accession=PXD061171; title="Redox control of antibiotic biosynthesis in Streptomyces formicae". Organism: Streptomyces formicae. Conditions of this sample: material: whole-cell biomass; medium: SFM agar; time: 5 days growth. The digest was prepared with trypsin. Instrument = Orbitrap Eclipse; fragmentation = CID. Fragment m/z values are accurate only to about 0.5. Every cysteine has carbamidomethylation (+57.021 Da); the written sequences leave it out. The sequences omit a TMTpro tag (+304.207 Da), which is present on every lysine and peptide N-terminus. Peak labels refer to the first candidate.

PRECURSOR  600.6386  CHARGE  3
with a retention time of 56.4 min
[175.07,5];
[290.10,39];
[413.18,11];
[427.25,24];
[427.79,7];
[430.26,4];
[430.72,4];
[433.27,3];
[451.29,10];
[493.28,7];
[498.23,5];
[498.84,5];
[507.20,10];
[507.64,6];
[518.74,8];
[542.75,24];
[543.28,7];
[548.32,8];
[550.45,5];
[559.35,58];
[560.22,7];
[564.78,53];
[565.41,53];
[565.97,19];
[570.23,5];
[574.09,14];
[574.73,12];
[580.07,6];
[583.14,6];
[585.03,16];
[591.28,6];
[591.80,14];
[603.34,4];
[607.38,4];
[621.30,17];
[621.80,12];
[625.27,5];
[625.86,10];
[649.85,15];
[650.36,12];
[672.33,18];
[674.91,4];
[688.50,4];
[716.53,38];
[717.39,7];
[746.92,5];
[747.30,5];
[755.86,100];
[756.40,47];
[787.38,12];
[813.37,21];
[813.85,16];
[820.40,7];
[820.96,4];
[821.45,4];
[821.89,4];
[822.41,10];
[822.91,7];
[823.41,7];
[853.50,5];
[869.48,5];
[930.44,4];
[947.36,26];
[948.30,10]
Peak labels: {"175.07": "y(1) +R", "290.10": "y(2) +D", "559.35": "y(5) +GPD", "672.33": "y(6) +L", "787.38": "y(7) +D", "947.36": "y(8) +C", "542.75": "y(9)^2 +H", "433.27": "b(1) +Q", "603.34": "b(3) +LG", "716.53": "b(4) +L", "853.50": "b(5) +H", "427.25": "b(5)^2", "507.20": "b(6)^2 +C", "564.78": "b(7)^2 +D", "621.30": "b(8)^2 +L", "649.85": "b(9)^2 +G", "755.86": "b(11)^2 +PD", "813.37": "b(12)^2 +D", "688.50": "a(4)", "560.22": "y(5) 13C", "717.39": "b(4) 13C", "948.30": "y(8) 13C"}
Hits:
#1 QLGLHCDLGPDDR: secure, 99%
Modifications: only the fixed ones | Chemical formula: C69[13C]7H123N21[15N]2O25S | Monoisotopic mass: 1798.8957 Da | Mass error: -0.9 ppm | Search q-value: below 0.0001 | From protein: Acetoacetyl-CoA synthetase (KY5_1122c, A0A291Q302) | Residues: 299-311 | Precursor neutral mass: 1798.894 Da